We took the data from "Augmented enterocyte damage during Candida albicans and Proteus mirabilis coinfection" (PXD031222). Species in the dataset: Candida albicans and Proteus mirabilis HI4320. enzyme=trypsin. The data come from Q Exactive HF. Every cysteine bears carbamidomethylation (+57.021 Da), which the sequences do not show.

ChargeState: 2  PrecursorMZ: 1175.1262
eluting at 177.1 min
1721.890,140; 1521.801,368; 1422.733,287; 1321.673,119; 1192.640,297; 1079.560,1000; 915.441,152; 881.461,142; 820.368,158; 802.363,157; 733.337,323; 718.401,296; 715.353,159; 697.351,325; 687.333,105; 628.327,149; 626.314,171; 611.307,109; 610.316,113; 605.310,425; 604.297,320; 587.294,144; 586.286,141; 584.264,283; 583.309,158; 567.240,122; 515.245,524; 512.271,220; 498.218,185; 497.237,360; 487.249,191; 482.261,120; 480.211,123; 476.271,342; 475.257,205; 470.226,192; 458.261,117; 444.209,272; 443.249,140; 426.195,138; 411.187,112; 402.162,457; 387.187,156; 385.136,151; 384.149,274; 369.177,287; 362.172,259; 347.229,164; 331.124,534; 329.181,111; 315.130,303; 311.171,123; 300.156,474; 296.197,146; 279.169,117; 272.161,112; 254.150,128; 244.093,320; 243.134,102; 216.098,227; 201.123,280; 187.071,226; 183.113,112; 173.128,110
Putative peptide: LSQDALSIVTELPTYLEESIK, probability 0.99
Molecular formula: C105H173N23O37 | Monoisotopic mass: 2348.2363 Da | Error: +0.7 ppm | Explained intensity: 78% | Cleavages seen: 16 of 20 | Protein: Probable ATPase (PMI0740, B4ET52) | Position in protein: 596-616
Assignments: 173.13 a2, 183.11 b2-H2O, 187.07 internal DA, 201.12 b2, 216.10 internal SQ, 243.13 internal EL, 244.09 internal QD, 254.15 internal ALS-H2O, 272.16 internal ALS, 300.16 internal DAL, 311.17 b3-H2O, 315.13 internal QDA, 329.18 b3, 331.12 internal SQD, 347.23 y3, 362.17 internal PTY, 387.19 internal DALS, 402.16 internal SQDA, 426.20 b4-H2O, 443.25 internal IVTE, 444.21 b4, 458.26 y4-H2O, 475.26 internal LPTY, 476.27 y4, 487.25 a5, 497.24 b5-H2O, 498.22 b5-NH3, 515.25 b5, 587.29 y5-H2O, 604.30 internal PTYLE, 605.31 y5, 610.32 b6-H2O, 611.31 b6-NH3, 628.33 b6, 697.35 b7-H2O, 715.35 b7, 718.40 y6, 733.34 internal PTYLEE, 881.46 y7, 1079.56 y9, 1192.64 y10, 1321.67 y11, 1422.73 y12, 1521.80 y13, 1721.89 y15